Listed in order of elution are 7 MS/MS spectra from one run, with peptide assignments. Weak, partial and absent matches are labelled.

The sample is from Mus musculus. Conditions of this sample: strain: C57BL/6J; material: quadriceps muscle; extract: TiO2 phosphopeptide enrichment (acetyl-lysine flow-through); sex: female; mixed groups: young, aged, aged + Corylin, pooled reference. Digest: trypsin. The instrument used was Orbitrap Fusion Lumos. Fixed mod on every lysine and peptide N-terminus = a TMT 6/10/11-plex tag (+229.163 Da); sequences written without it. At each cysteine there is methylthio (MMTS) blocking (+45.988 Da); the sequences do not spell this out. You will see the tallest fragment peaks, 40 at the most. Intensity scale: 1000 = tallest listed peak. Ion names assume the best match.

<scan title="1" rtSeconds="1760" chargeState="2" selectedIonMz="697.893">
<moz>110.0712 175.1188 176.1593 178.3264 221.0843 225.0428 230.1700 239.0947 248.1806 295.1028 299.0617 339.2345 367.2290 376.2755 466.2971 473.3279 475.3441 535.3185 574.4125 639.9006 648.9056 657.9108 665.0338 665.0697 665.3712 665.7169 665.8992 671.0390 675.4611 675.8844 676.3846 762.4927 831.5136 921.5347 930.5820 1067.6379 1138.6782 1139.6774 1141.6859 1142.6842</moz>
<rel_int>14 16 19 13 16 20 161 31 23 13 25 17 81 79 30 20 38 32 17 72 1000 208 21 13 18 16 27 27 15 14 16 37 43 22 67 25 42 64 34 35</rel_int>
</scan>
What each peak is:
376.2755  y1 +K
475.3441  y2 +V
574.4125  y3 +V
675.4611  y4 +T
762.4927  y5 +S
367.2290  b1 +H
466.2971  b2 +V
831.5136  y6-H3PO4
930.5820  y7-H3PO4
535.3185  b3-H3PO4
921.5347  b7-H3PO4
339.2345  a1
648.9056  precursor-H3PO4++
110.0712  imm H
230.1700  intact tag
Possible peptides:
* HVS[Phospho]STVVK (confidence 0.95)
Share of listed intensity explained: 67% | Species: Mus musculus | Neutral mass: 1393.771 Da

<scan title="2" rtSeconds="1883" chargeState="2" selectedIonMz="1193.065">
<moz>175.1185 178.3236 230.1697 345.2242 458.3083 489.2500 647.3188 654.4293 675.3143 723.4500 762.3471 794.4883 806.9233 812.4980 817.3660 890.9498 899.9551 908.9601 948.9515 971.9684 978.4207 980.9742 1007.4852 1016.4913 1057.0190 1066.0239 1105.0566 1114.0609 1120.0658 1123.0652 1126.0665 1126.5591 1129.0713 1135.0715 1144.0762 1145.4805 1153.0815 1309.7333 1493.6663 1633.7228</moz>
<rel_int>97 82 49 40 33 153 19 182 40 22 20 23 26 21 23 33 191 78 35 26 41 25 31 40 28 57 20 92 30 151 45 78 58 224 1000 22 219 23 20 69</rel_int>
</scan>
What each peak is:
175.1185  y1 +R
345.2242  y3 +AV
458.3083  y4 +L
654.4293  y6 +PV
948.9515  y19++
489.2500  b3 +SGD
675.3143  b5 +GE
762.3471  b6 +S
978.4207  b8 +SE
1493.6663  b14
723.4500  y7-H3PO4
794.4883  y8-H3PO4
1309.7333  y14-H3PO4
806.9233  y17-H3PO4++
899.9551  y19-H3PO4++
1633.7228  b16-H3PO4
817.3660  b16-H3PO4++
971.9684  b19-H3PO4++
1007.4852  b20-H3PO4++
1057.0190  b21-H3PO4++
647.3188  a5
1144.0762  precursor-H3PO4++
230.1697  intact tag
Possible peptides:
* SGDGESSEGGSSARAS[Phospho]PVLAVR (confidence 0.98)
Share of listed intensity explained: 63% | Species: Mus musculus | Neutral mass: 2384.115 Da

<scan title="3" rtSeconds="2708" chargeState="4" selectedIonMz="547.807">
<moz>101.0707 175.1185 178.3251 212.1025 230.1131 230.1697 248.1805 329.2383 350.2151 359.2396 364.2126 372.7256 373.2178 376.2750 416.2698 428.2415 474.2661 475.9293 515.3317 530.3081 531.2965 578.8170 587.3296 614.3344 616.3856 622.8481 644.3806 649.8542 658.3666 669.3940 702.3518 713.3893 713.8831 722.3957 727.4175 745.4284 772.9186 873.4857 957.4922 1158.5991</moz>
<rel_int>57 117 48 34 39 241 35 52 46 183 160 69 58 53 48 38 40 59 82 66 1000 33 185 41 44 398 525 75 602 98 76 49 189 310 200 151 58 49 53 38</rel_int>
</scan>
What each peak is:
175.1185  y1 +R
359.2396  y3 +AL
474.2661  y4 +D
702.3518  y6 +NN
530.3081  y7++ +K
587.3296  y8++ +N
622.8481  y9++ +A
658.3666  y10++ +A
722.3957  y11++ +Q
772.9186  y12++ +T
329.2383  b1 +V
416.2698  b2 +S
531.2965  b3 +D
644.3806  b4 +L
745.4284  b5 +T
873.4857  b6 +Q
578.8170  y8-NH3++
614.3344  y9-NH3++
649.8542  y10-NH3++
713.3893  y11-H2O++
713.8831  y11-NH3++
727.4175  b5-H2O
616.3856  a4
212.1025  int. TQ-H2O
230.1131  int. TQ
101.0707  imm Q
230.1697  intact tag
Possible peptides:
* VSDLTQAANKNNDALR (confidence 0.99)
Share of listed intensity explained: 85% | Species: Mus musculus | Neutral mass: 2187.199 Da

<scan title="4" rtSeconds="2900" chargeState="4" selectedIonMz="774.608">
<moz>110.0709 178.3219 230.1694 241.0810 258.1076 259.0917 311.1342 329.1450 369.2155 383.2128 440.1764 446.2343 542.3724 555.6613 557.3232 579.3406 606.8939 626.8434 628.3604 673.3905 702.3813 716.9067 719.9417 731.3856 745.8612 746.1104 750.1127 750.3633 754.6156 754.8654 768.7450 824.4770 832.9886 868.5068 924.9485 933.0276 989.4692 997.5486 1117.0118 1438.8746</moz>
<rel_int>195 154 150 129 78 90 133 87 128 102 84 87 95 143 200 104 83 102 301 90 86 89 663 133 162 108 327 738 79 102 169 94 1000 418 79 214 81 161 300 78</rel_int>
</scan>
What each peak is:
731.3856  y13++
924.9485  y16++ +EEE
989.4692  y17++ +E
557.3232  b3 +QAQ
628.3604  b4 +A
383.2128  b5++ +H
1117.0118  y20-H3PO4++
446.2343  b7-H3PO4++
750.1127  precursor-H3PO4++++
110.0709  imm H
230.1694  intact tag
750.3633  precursor-H3PO4++++ iso1
Possible peptides:
* QAQAHGS[Phospho]EEEEESRSATTLEQEIAR (confidence 0.90)
Share of listed intensity explained: 35% | Species: Mus musculus | Neutral mass: 3094.403 Da

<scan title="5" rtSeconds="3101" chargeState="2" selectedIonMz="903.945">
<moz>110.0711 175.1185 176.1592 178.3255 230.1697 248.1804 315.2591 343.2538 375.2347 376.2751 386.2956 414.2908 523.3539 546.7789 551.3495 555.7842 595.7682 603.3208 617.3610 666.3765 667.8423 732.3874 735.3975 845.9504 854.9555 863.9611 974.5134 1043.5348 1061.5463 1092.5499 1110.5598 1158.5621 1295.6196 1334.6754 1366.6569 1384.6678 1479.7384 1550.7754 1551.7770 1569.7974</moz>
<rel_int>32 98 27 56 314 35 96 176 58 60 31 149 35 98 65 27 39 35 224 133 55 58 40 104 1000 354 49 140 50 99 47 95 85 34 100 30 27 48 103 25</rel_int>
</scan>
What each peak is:
175.1185  y1 +R
375.2347  y3 +VT
617.3610  y5 +LE
732.3874  y6 +D
974.5134  y8 +LE
343.2538  b1 +L
414.2908  b2 +A
551.3495  b3 +H
666.3765  b4 +D
595.7682  b8++
1043.5348  y9-H3PO4
1158.5621  y10-H3PO4
1295.6196  y11-H3PO4
1366.6569  y12-H3PO4
735.3975  b5-H3PO4
1092.5499  b8-H3PO4
546.7789  b8-H3PO4++
603.3208  b9-H3PO4++
1334.6754  b10-H3PO4
667.8423  b10-H3PO4++
315.2591  a1
386.2956  a2
523.3539  a3
854.9555  precursor-H3PO4++
110.0711  imm H
230.1697  intact tag
Possible peptides:
* LAHDS[Phospho]LEDLEVTR (confidence 0.99)
Share of listed intensity explained: 77% | Species: Mus musculus | Neutral mass: 1805.875 Da

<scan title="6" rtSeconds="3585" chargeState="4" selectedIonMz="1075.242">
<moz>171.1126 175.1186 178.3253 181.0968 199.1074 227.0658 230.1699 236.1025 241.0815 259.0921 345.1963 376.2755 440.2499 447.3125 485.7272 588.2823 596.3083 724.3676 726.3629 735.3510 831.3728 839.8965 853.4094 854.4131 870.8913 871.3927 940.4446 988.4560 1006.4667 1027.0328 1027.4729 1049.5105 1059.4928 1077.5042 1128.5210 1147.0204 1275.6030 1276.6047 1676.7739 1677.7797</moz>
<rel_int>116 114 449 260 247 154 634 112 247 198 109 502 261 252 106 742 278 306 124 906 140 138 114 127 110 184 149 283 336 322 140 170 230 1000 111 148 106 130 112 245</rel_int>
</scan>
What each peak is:
376.2755  y1 +K
447.3125  y2 +A
596.3083  y3 +C
724.3676  y5 +GA
853.4094  y6 +E
940.4446  y7 +S
1027.4729  y8 +S
1128.5210  y9 +T
870.8913  y15++
345.1963  b1 +D
588.2823  b3 +QD
735.3510  b4 +F
1006.4667  b7 +PSS
1077.5042  b8 +A
1275.6030  b10 +PT
1676.7739  y15-CH4SO
988.4560  b7-H2O
1059.4928  b8-H2O
1049.5105  a8
171.1126  int. LG
181.0968  int. PT-H2O
199.1074  int. PT
440.2499  int. PTLQ
230.1699  intact tag
871.3927  y15++ iso1
1276.6047  b10 iso1
Possible peptides:
* DQDFPSSAPTLQLGPGS[Phospho]PTQSHPPEAM[Oxidation]ATSSEGACAK (confidence 0.65)
* DQDFPSSAPTLQLGPGSPTQS[Phospho]HPPEAM[Oxidation]ATSSEGACAK (confidence 0.15)
* DQDFPSSAPTLQLGPGSPT[Phospho]QSHPPEAM[Oxidation]ATSSEGACAK (confidence 0.10)
The peaks do not settle the modification site.
Species: Mus musculus | Neutral mass: 4296.939 Da

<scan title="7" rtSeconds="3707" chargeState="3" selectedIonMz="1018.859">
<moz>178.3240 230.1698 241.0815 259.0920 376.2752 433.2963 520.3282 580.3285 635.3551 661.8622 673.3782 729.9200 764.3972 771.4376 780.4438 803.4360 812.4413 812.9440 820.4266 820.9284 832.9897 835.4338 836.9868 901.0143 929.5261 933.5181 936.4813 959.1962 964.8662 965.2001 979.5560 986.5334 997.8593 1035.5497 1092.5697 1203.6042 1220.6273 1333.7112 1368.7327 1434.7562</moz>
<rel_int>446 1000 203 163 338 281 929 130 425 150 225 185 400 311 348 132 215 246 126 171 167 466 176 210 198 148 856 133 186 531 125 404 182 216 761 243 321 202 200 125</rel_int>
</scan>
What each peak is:
376.2752  y1 +K
433.2963  y2 +G
520.3282  y3 +S
635.3551  y4 +D
764.3972  y5 +E
835.4338  y6 +A
936.4813  y7 +T
1035.5497  y8 +V
1092.5697  y9 +G
1220.6273  y10 +Q
1333.7112  y11 +I
1434.7562  y12 +T
1203.6042  y10-NH3
661.8622  b7-H3PO4++
812.4413  b10-H3PO4++
230.1698  intact tag
812.9440  b10-H3PO4++ iso1
Possible peptides:
* M[Oxidation]EQS[Phospho]KYVSLTIQGVTAEDSGK (confidence 0.85)
* M[Oxidation]EQSKYVS[Phospho]LTIQGVTAEDSGK (confidence 0.15)
The peaks do not settle the modification site.
Share of listed intensity explained: 58% | Species: Mus musculus | Neutral mass: 3053.555 Da